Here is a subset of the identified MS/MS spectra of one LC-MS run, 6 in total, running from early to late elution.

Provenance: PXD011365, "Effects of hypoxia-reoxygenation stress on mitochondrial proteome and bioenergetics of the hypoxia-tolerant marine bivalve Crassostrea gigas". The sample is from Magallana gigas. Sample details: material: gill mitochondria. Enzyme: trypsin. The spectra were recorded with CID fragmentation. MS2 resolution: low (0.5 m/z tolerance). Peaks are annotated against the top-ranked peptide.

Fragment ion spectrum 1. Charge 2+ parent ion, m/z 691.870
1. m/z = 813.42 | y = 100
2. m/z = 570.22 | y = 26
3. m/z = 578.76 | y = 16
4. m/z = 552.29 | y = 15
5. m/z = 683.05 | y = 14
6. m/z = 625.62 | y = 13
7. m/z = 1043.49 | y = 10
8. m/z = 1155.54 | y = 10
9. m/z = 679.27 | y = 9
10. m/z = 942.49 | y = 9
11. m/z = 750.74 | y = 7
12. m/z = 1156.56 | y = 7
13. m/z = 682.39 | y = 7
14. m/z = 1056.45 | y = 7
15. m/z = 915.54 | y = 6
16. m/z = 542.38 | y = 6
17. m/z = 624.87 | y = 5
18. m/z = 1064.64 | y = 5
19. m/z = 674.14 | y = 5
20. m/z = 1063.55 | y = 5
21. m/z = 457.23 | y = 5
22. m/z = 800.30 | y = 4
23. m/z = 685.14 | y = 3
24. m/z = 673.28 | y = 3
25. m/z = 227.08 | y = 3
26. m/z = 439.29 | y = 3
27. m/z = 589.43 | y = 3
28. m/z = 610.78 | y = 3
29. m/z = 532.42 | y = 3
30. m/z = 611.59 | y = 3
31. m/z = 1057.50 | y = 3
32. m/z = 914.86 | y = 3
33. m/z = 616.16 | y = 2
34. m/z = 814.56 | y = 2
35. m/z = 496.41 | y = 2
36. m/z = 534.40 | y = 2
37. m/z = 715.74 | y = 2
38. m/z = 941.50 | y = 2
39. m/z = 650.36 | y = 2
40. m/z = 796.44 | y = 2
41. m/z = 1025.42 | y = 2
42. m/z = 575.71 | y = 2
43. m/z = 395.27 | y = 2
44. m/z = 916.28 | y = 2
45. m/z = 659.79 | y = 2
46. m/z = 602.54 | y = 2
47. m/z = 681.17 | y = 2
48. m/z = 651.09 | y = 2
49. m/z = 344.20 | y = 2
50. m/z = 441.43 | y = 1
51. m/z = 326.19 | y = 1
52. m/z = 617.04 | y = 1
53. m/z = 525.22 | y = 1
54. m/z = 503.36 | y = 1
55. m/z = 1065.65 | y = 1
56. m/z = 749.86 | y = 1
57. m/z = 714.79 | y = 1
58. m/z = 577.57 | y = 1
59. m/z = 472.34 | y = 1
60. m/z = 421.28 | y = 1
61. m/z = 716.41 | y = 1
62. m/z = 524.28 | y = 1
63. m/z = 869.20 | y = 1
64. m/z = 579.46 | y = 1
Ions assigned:
m/z 813.42: y7
m/z 570.22: b5
m/z 578.76: y10^2+
m/z 552.29: b5-H2O
m/z 683.05: precursor-H2O^2+
m/z 1043.49: y9
m/z 942.49: y8
m/z 542.38: a5
m/z 227.08: b2
m/z 814.56: y7 iso1
m/z 650.36: b6-NH3
Possible peptides:
#1 ILLTEPPM(+15.99)NPNK [near certain]
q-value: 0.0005

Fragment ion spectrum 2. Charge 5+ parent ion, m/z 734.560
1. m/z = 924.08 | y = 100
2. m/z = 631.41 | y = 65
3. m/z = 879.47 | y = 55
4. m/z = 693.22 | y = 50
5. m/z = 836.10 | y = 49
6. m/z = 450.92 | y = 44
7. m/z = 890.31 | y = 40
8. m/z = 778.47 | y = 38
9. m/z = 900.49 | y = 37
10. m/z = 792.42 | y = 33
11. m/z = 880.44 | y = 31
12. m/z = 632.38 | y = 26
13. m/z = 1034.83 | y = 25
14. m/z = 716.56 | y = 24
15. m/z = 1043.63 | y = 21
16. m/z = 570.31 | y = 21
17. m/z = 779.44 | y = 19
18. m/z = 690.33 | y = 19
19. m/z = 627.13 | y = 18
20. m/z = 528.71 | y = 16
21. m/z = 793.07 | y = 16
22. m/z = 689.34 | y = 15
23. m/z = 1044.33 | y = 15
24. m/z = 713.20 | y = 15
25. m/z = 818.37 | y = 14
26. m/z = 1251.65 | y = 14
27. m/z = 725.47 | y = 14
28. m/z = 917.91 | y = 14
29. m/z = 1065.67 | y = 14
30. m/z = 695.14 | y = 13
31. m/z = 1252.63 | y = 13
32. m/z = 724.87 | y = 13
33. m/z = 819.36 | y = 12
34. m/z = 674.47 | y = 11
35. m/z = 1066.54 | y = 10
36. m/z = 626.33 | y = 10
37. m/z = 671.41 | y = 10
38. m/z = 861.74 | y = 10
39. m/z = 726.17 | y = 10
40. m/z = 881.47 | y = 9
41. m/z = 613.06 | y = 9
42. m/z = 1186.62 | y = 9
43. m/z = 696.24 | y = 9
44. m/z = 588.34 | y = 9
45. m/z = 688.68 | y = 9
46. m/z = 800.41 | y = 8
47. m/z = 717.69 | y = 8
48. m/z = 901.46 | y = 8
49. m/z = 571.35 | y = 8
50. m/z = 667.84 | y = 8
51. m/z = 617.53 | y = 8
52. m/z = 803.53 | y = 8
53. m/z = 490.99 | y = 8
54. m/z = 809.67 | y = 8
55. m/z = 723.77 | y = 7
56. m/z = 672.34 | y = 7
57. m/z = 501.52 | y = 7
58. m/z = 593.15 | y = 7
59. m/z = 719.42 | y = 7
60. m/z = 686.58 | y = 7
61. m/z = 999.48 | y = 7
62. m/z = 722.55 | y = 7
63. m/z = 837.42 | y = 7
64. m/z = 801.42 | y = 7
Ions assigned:
m/z 924.08: b25^3+
m/z 836.10: b23^3+
m/z 450.92: y8^2+
m/z 890.31: b24^3+
m/z 900.49: y8
m/z 1043.63: y19^2+
m/z 674.47: y6
m/z 613.06: b11^2+
m/z 901.46: y8 iso1
m/z 617.53: y5
m/z 803.53: y7
m/z 501.52: y9^2+
m/z 686.58: b12^2+
m/z 999.48: b27^3+
Possible peptides:
#1 HAHGDQYKATDM(+15.99)VIPGNGKLELIYTPEGGQEQR [very likely]
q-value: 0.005

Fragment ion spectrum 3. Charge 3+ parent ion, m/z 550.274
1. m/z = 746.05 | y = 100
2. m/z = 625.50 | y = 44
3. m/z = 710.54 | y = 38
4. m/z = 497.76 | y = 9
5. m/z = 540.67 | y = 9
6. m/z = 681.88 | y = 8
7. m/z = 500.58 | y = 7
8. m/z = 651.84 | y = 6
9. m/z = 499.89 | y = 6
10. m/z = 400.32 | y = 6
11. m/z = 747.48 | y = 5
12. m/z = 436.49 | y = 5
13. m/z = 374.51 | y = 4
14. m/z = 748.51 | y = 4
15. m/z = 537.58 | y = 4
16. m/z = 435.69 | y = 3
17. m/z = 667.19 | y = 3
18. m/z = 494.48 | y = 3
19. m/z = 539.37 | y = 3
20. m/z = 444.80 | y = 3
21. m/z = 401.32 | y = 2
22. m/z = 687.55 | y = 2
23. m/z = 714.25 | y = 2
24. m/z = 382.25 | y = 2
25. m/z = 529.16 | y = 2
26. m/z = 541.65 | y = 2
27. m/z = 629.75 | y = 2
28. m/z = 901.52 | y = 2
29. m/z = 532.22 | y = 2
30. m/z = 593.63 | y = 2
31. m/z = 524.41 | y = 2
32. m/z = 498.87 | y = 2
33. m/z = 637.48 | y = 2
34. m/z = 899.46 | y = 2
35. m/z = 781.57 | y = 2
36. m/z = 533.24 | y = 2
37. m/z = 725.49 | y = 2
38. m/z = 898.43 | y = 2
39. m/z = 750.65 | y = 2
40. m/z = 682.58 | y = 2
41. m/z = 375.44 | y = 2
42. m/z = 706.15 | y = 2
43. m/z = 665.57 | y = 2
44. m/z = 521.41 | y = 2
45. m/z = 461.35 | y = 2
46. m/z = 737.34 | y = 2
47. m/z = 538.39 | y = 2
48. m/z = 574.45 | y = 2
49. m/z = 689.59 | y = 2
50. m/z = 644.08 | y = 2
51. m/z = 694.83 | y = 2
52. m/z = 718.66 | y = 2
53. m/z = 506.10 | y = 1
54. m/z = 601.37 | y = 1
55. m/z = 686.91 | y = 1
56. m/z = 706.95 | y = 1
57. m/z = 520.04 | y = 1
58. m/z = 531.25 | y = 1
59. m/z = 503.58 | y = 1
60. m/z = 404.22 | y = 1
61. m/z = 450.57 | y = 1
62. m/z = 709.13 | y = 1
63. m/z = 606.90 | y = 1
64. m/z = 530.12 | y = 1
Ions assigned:
m/z 746.05: y13^2+
m/z 625.50: y10^2+
m/z 710.54: y12^2+
m/z 497.76: y13^3+
m/z 681.88: y11^2+
m/z 400.32: b5
m/z 494.48: y8^2+
m/z 444.80: y7^2+
m/z 687.55: b13^2+
m/z 382.25: b5-H2O
Possible peptides:
#1 SAAGLFDVSHM(+15.99)LQTR [near certain]
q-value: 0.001 | Protein's organism: Magallana gigas

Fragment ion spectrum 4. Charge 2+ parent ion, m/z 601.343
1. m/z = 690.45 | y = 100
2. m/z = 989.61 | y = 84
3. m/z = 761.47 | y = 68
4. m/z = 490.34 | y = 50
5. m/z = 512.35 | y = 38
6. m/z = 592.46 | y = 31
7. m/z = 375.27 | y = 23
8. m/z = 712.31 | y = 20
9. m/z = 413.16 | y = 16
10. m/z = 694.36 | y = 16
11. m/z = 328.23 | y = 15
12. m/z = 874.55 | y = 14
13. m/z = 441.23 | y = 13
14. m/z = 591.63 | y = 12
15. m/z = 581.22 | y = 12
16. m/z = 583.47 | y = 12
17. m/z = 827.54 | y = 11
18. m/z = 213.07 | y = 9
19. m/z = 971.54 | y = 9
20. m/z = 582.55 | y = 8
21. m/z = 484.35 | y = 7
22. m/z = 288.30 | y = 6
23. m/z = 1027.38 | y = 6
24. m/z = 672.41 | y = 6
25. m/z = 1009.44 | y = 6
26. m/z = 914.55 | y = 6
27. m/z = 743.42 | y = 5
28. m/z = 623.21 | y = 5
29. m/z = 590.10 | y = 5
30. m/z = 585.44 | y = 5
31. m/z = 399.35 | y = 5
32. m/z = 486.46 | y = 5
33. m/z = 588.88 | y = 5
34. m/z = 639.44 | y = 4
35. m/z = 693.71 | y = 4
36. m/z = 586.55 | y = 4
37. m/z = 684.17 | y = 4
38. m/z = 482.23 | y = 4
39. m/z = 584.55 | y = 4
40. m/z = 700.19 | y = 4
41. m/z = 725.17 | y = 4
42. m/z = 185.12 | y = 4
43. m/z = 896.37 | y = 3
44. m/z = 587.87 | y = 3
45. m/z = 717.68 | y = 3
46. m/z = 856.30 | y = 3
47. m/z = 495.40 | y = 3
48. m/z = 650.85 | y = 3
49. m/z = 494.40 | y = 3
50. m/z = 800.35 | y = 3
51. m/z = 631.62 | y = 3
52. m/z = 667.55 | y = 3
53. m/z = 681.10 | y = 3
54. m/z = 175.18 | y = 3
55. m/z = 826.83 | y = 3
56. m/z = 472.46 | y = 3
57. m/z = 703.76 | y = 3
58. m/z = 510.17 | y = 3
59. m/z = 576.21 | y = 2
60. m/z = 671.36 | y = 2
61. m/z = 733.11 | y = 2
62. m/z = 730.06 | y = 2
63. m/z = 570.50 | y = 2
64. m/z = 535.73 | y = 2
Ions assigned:
m/z 690.45: y6
m/z 989.61: y9
m/z 761.47: y7
m/z 490.34: y4
m/z 512.35: b5
m/z 592.46: precursor-H2O^2+
m/z 375.27: y3
m/z 694.36: b7-H2O
m/z 328.23: b3
m/z 874.55: y8
m/z 441.23: b4
m/z 827.54: b8
m/z 213.07: b2
m/z 971.54: y9-H2O
m/z 484.35: a5
m/z 288.30: y2
m/z 672.41: y6-H2O
m/z 914.55: b9
m/z 743.42: y7-H2O
m/z 585.44: y5-H2O
m/z 185.12: a2
m/z 494.40: b5-H2O
m/z 175.18: y1
Possible peptides:
#1 IVDLASLDSIR [near certain]
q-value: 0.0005

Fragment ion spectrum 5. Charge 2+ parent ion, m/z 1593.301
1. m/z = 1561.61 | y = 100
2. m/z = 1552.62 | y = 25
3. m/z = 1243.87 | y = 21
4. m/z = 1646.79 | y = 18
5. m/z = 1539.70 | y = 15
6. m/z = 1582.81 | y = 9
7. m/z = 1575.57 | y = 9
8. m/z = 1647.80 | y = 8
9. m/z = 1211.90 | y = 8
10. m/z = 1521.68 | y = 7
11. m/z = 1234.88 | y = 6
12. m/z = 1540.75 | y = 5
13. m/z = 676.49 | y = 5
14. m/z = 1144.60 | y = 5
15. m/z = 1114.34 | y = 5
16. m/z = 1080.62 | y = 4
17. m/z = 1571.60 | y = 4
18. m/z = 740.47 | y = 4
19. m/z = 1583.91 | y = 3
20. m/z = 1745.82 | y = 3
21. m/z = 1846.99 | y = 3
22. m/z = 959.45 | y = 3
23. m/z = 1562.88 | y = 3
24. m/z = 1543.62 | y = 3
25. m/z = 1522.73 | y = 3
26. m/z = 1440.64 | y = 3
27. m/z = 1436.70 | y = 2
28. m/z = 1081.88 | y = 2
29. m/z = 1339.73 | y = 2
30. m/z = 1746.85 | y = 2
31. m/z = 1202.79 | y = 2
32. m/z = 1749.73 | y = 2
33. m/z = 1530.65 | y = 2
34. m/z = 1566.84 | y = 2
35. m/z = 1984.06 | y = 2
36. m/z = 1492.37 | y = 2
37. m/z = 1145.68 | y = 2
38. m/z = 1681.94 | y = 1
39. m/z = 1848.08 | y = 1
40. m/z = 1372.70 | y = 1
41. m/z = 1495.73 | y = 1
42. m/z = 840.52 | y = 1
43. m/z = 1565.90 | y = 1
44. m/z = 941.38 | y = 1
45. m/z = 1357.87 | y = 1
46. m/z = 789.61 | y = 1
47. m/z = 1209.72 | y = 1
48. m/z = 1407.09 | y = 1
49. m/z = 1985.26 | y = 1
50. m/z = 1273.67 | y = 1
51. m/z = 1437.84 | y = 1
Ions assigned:
m/z 1243.87: y23^2+
m/z 1646.79: y14
m/z 1539.70: b16
m/z 1647.80: y14 iso1
m/z 1521.68: b16-H2O
m/z 1540.75: b16 iso1
m/z 1144.60: y10
m/z 1114.34: y20^2+
m/z 740.47: y6
m/z 1745.82: y15
m/z 1846.99: y16
m/z 959.45: b10
m/z 1440.64: b15
m/z 1436.70: y12
m/z 1339.73: b14
m/z 1746.85: y15 iso1
m/z 1145.68: y10 iso1
m/z 1848.08: y16 iso1
m/z 1273.67: y11
m/z 1437.84: y12 iso1
Possible peptides:
#1 TTGIVLDSGDGVSHTVPIYEGYALPHAIM(+15.99)R [very likely]
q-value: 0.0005

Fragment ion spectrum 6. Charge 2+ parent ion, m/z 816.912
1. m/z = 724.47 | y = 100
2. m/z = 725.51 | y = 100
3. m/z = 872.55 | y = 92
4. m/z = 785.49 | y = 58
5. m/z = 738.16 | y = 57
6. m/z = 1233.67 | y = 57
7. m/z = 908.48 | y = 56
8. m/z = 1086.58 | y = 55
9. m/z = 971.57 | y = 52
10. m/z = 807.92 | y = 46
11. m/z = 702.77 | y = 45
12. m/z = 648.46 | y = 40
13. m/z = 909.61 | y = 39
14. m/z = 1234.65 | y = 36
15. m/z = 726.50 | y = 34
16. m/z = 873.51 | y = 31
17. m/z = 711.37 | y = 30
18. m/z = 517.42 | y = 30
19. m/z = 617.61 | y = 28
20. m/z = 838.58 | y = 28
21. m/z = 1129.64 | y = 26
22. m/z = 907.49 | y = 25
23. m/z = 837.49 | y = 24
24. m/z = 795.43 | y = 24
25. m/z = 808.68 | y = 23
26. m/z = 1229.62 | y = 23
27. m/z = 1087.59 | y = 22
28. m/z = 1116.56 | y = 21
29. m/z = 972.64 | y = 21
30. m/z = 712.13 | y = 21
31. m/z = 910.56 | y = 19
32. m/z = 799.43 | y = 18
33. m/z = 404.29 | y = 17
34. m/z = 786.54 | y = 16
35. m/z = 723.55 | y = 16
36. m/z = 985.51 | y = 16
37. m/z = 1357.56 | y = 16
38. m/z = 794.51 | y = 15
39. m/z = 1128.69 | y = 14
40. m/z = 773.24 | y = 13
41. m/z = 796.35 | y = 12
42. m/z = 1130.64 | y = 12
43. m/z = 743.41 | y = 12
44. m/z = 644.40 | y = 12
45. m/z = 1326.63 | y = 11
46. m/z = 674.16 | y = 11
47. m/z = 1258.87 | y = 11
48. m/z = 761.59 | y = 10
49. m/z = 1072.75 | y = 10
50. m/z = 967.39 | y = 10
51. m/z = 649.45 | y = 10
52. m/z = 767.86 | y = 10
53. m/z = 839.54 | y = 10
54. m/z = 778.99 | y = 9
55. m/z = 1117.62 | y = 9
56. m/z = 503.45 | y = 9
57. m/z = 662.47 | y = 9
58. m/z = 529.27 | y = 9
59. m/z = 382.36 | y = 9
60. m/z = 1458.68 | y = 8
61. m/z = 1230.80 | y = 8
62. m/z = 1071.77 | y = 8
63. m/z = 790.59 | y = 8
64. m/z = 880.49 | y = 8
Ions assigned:
m/z 872.55: y7
m/z 785.49: y6
m/z 738.16: y13^2+
m/z 1233.67: y10
m/z 1086.58: y9
m/z 971.57: y8
m/z 807.92: precursor-H2O^2+
m/z 702.77: y12^2+
m/z 648.46: y5
m/z 1234.65: y10 iso1
m/z 873.51: y7 iso1
m/z 517.42: y4
m/z 617.61: y10^2+
m/z 1229.62: b12
m/z 1087.59: y9 iso1
m/z 1116.56: b11
m/z 972.64: y8 iso1
m/z 404.29: y3
m/z 786.54: y6 iso1
m/z 985.51: b10
m/z 743.41: b8-H2O
m/z 644.40: b7-H2O
m/z 674.16: y11^2+
m/z 761.59: b8
m/z 649.45: y5 iso1
m/z 1117.62: b11 iso1
m/z 662.47: b7
m/z 529.27: b6-H2O
m/z 382.36: b5-H2O
m/z 1458.68: b14
m/z 1230.80: b12 iso1
Possible peptides:
#1 SAAGLFDVSHMLQTR [near certain]
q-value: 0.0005 | Protein's organism: Magallana gigas